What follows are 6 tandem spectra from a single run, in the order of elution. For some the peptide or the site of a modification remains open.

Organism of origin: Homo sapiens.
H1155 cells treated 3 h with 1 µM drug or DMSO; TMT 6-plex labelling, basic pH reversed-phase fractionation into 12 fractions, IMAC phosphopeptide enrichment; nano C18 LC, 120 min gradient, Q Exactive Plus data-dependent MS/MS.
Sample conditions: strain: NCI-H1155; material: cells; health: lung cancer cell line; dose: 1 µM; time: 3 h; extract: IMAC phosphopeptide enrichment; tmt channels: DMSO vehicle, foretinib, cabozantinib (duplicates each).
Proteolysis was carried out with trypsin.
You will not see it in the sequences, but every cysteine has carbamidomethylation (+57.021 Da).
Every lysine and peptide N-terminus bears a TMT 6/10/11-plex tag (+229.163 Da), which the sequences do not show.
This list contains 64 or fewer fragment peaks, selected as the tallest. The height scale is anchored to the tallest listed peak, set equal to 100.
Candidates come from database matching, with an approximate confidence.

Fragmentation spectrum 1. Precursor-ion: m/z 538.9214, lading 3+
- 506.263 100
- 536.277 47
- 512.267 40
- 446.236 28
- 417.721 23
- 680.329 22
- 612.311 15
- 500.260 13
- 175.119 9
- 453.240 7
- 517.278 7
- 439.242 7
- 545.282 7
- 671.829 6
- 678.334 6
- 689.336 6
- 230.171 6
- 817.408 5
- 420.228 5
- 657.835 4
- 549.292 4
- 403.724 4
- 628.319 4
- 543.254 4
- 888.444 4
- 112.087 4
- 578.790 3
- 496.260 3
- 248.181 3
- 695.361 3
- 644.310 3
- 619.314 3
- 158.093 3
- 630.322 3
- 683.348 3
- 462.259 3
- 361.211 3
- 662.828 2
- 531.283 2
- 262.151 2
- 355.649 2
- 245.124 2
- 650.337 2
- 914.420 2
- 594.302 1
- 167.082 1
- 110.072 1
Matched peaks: 175.119: y1, 262.151: y2, 446.236: y4, 355.649: y6²⁺, 361.211: b1, 462.259: b2, 549.292: b3, 678.334: b4, 417.721: b5²⁺, 453.240: b6²⁺, 158.093: y1-NH3, 245.124: y2-NH3, 612.311: y6-H3PO4, 683.348: y7-H3PO4, 420.228: y8-H3PO4²⁺, 578.790: y11-H3PO4²⁺, 531.283: b3-H2O, 817.408: b5-NH3, 888.444: b6-NH3, 536.277: b8-H3PO4²⁺, 628.319: b10-H3PO4²⁺, 671.829: b11-H3PO4²⁺, 650.337: a4, 506.263: precursor-H3PO4³⁺, 112.087: imm. R-NH3, 230.171: whole tag
Peptide: MTSERAPS[Phospho]PSSR
Estimated confidence: high, 99%
Not ruled out: none close
Cleavages seen: 9 of 11
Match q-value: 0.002

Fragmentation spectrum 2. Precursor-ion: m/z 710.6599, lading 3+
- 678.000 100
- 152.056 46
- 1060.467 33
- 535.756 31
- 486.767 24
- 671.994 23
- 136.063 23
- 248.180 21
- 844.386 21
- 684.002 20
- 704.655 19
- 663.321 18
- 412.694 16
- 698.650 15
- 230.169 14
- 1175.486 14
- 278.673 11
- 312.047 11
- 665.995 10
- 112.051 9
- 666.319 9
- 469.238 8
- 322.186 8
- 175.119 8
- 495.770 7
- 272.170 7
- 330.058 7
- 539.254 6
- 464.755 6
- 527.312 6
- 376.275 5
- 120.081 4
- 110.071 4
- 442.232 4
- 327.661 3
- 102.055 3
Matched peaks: 175.119: y1, 539.254: y4, 844.386: y7, 1060.467: y9, 1175.486: y10, 327.661: b3²⁺, 535.756: b7²⁺, 278.673: b3-H3PO4²⁺, 322.186: b4-H3PO4²⁺, 412.694: b5-H2O²⁺, 469.238: b6-H2O²⁺, 486.767: b7-H3PO4²⁺, 678.000: precursor-H3PO4³⁺, 704.655: precursor-H2O³⁺, 102.055: imm. E, 120.081: imm. F, 230.169: whole tag
Peptide: RTS[Phospho]STLDSEGTFNSYR
Estimated confidence: medium, 65%
Not ruled out: RT[Phospho]SSTLDSEGTFNSYR - very low, 25%

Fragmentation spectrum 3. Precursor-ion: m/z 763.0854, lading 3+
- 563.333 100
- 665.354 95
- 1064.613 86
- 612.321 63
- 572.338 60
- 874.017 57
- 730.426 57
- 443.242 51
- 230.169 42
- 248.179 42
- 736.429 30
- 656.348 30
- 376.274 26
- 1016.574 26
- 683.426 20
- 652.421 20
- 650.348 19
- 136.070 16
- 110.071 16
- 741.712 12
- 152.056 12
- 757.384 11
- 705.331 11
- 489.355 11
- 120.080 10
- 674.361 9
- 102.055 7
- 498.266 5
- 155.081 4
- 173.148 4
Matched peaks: 376.274: y1, 489.355: y2, 652.421: y3, 1064.613: y7, 874.017: y11²⁺, 498.266: b5²⁺, 612.321: b7²⁺, 443.242: b3-H3PO4, 563.333: b7-H3PO4²⁺, 730.426: precursor-H3PO4³⁺, 683.426: internal PKLD, 102.055: imm. E, 230.169: whole tag
Peptide: SGS[Phospho]PKLDPSEVYLK
Estimated confidence: medium, 80%
Not ruled out: S[Phospho]GSPKLDPSEVYLK - very low, 10%

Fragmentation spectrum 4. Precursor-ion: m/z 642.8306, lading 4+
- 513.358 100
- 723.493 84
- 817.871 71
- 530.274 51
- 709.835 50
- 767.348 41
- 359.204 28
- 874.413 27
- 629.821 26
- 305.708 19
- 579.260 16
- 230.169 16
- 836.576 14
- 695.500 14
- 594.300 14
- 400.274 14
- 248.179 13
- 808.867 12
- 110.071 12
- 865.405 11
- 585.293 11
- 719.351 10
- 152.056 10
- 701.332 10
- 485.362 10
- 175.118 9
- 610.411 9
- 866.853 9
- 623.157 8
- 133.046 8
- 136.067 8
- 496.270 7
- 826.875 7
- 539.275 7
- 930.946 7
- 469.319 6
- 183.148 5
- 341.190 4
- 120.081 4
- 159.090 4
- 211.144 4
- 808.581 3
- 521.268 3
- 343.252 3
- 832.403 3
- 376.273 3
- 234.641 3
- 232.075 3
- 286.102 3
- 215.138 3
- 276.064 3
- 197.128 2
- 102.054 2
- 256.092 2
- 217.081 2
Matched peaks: 175.118: y1, 359.204: y3, 579.260: y10²⁺, 866.853: y15²⁺, 343.252: b1, 400.274: b2, 513.358: b3, 610.411: b4, 723.493: b5, 836.576: b6, 341.190: y3-H2O, 719.351: y7-H3PO4, 530.274: y10-H3PO4²⁺, 594.300: y11-H3PO4²⁺, 629.821: y12-H3PO4²⁺, 709.835: y13-H3PO4²⁺, 767.348: y14-H3PO4²⁺, 817.871: y15-H3PO4²⁺, 874.413: y16-H3PO4²⁺, 930.946: y17-H3PO4²⁺, 485.362: a3, 695.500: a5, 808.581: a6, 183.148: internal LP-CO, 197.128: internal LT-H2O, 211.144: internal LP, 215.138: internal LT, 217.081: internal TD, 232.075: internal CA, 276.064: internal DC, 110.071: imm. H, 230.169: whole tag
Peptide: LGLPLLTDCAQPSRPHGS[Phospho]PSR
Estimated confidence: fairly high, 95%
Not ruled out: none close
Cleavages seen: 9 of 20

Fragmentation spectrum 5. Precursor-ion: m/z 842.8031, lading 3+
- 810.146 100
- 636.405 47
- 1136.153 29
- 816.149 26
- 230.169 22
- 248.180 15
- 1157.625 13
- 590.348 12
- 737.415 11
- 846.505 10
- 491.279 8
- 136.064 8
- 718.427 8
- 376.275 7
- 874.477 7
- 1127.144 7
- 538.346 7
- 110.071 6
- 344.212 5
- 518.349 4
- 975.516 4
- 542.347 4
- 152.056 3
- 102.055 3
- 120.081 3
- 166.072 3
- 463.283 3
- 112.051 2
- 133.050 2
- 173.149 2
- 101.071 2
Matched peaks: 376.275: y1, 518.349: y3, 718.427: y5, 538.346: y6²⁺, 636.405: y8²⁺, 344.212: b1, 491.279: b2, 590.348: b3, 737.415: b4, 874.477: b5, 975.516: b6, 846.505: y12-H3PO4²⁺, 1157.625: b8-H3PO4, 463.283: a2, 810.146: precursor-H3PO4³⁺, 102.055: imm. E, 110.071: imm. H, 120.081: imm. F, 230.169: whole tag
Peptide: NFVFHTLS[Phospho]PVKAEAAK
Estimated confidence: high, 98%
Not ruled out: none close
Cleavages seen: 11 of 15
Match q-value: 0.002

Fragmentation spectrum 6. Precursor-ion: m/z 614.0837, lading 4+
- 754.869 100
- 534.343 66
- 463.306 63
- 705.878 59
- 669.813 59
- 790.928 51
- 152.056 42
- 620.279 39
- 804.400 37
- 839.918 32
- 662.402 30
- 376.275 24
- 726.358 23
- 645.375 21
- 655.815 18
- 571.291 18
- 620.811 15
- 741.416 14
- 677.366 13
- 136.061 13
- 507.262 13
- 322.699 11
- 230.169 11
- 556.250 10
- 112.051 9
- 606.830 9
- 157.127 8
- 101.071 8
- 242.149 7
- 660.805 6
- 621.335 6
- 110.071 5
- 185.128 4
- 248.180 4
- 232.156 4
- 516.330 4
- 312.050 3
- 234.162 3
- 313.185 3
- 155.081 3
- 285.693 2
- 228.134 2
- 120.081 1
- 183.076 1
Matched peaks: 376.275: y1, 463.306: y2, 232.156: y2²⁺, 534.343: y3, 662.402: y4, 556.250: b7²⁺, 620.279: b8²⁺, 669.813: b9²⁺, 726.358: b10²⁺, 754.869: b11²⁺, 804.400: b12²⁺, 839.918: b13²⁺, 516.330: y3-H2O, 645.375: y4-NH3, 322.699: y4-H2O²⁺, 507.262: b7-H3PO4²⁺, 571.291: b8-H3PO4²⁺, 660.805: b9-H2O²⁺, 677.366: b10-H3PO4²⁺, 705.878: b11-H3PO4²⁺, 790.928: b13-H3PO4²⁺, 185.128: internal AL, 228.134: internal QV, 242.149: internal LQ, 313.185: internal ALQ, 101.071: imm. Q, 230.169: whole tag
Peptide: S[Phospho]NSRLEDQVIGVALQASK
Estimated confidence: low, 60%
Not ruled out: SNS[Phospho]RLEDQVIGVALQASK - very low, 35%